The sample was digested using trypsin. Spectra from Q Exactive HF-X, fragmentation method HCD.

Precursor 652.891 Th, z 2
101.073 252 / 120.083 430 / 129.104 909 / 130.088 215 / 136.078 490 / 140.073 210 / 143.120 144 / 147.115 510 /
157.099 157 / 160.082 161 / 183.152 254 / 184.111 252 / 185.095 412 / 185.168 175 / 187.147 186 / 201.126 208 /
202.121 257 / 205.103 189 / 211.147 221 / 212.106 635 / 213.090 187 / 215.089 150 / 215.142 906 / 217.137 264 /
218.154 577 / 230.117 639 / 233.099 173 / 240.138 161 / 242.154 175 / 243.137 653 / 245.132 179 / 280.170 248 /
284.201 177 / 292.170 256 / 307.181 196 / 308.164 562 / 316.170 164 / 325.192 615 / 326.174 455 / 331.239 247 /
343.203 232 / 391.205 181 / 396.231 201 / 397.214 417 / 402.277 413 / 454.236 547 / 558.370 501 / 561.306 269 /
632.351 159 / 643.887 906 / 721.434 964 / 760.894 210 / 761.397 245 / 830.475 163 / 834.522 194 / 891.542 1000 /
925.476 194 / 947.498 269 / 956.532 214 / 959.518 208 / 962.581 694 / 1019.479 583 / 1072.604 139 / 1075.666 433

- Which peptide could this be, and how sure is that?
  QTLAGIYGVAIAK (99%)

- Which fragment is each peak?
  101.073 a1; 129.104 y1-H2O; 130.088 y1-NH3; 136.078 immonium Y; 147.115 y1; 157.099 int GV; 187.147 int TL-CO; 201.126 y2-NH3; 202.121 a2; 212.106 b2-H2O; 213.090 b2-NH3; 215.142 int TL; 218.154 y2; 230.117 b2; 242.154 int LAG; 284.201 int VAI; 325.192 b3-H2O; 326.174 b3-NH3; 331.239 y3; 343.203 b3; 391.205 int GIYG; 396.231 b4-H2O; 397.214 b4-NH3; 402.277 y4; 454.236 b5-NH3; 558.370 y6; 643.887 precursor-H2O++; 721.434 y7; 834.522 y8; 891.542 y9; 956.532 b10-H2O; 962.581 y10; 1075.666 y11

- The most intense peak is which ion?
  The ion y9 accounts for m/z 891.542: the last 9 residues (GIYGVAIAK), charge 1+.